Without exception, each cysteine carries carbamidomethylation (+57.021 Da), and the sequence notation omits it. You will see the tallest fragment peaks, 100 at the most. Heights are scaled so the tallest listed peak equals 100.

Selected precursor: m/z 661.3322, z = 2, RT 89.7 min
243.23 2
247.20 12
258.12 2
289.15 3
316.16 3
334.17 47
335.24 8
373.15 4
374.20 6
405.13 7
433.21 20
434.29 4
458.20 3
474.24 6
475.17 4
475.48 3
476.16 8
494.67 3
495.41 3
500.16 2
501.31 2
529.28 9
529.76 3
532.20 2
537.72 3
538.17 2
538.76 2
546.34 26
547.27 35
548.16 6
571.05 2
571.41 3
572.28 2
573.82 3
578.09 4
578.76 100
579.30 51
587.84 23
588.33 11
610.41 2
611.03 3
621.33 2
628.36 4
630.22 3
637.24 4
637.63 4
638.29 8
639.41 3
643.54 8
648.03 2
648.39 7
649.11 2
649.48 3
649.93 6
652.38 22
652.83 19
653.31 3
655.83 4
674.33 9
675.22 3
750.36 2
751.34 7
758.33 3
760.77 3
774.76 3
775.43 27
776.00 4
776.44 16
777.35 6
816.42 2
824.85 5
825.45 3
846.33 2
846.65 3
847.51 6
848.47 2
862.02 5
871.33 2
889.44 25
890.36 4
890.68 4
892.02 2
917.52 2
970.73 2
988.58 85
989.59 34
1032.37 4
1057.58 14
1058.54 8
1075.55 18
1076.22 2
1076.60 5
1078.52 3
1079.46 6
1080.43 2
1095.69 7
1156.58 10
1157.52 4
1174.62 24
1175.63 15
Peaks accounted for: 247.20: y2 +VE, 334.17: y3 +S, 433.21: y4 +V, 546.34: y5 +I, 674.33: y6 +Q, 775.43: y7 +T, 917.52: y9 +AA, 405.13: b4, 476.16: b5 +A, 547.27: b6 +A, 648.39: b7 +T, 889.44: b9 +QI, 988.58: b10 +V, 1075.55: b11 +S, 316.16: y3-H2O, 458.20: b5-H2O, 529.28: b6-H2O, 630.22: b7-H2O, 1057.58: b11-H2O, 1156.58: b12-H2O or y12-H2O, 1174.62: y12 or b12, 652.38: precursor-H2O²⁺, 434.29: y4 iso1, 548.16: b6 iso1, 675.22: y6 iso1, 890.36: b9 iso1, 989.59: b10 iso1
Call: FAADAATQIVSVE
Confidence: high
Alternative assignments: none close
Mods: none | Calculated mass: 1320.6561 Da | Backbone bonds with an ion: 8 of 12 | Taxon: Prymnesium parvum | Observed mass: 1320.650 Da | Peptide ends: one end was not made by the enzyme | Order not shown by the fragments: F1-D4, V12-E13

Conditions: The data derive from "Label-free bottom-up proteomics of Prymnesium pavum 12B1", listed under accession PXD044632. The sample was obtained from Prymnesium parvum. Sample details: strain: 12B1; material: lyophilized cell pellet; extract: tryptic peptides (urea/SDS lysate). The digest was prepared with trypsin. Instrument: Orbitrap Fusion (fragmentation by CID). Fragment masses are of low resolution, good to about 0.5 m/z.